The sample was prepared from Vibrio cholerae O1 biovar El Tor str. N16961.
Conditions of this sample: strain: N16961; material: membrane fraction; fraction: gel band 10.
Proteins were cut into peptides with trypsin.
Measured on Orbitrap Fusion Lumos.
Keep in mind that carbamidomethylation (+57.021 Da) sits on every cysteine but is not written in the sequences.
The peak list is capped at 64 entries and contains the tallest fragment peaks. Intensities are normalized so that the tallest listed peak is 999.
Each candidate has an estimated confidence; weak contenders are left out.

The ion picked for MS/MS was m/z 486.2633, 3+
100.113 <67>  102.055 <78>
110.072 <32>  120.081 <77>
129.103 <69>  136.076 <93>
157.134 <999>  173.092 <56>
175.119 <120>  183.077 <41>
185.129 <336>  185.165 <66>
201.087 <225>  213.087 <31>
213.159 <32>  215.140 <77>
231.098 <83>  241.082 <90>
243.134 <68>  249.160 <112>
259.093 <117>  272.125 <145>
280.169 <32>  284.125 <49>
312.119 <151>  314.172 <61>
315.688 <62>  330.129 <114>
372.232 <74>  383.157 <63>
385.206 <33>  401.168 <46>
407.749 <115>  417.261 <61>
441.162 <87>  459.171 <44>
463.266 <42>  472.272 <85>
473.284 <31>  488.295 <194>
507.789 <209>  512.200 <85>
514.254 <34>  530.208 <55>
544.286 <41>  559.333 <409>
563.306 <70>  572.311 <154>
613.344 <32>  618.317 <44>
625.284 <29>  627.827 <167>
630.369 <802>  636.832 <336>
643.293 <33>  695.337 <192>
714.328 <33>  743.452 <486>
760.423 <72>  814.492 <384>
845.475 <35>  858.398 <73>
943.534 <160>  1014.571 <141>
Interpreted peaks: y1 (175.12); y3 (417.26); y4 (488.30); y5 (559.33); y5^2 (280.17); y6 (630.37); y6^2 (315.69); y7 (743.45); y7^2 (372.23); y8 (814.49); y8^2 (407.75); y9 (943.53); y9^2 (472.27); y10 (1014.57); y10^2 (507.79); y11^2 (572.31); y12^2 (636.83); b2 (185.13); b3 (314.17); b5 (514.25); b6 (643.29); b7 (714.33); y6-NH3 (613.34); y9-H2O^2 (463.27); y11-H2O^2 (563.31); y12-H2O^2 (627.83); b6-H2O (625.28); a2 (157.13); int EA-CO (173.09); int EA-H2O (183.08); int EA (201.09); int LE-CO (215.14); int EE-CO (231.10); int EE-H2O (241.08); int LE (243.13); int EE (259.09); int AEA (272.13); int EEA-H2O (312.12); int EEA (330.13); int AEAL (385.21); int EAEA (401.17); int EEAE (459.17); imm. E (102.06)
Top candidate: ALEEAEALAAANKR (0.99)
Mods: none; Theoretical neutral mass: 1455.7682 Da; Protein match: Glycine--tRNA ligase beta subunit (glyS, Q9KVW8); Measured neutral mass: 1455.768 Da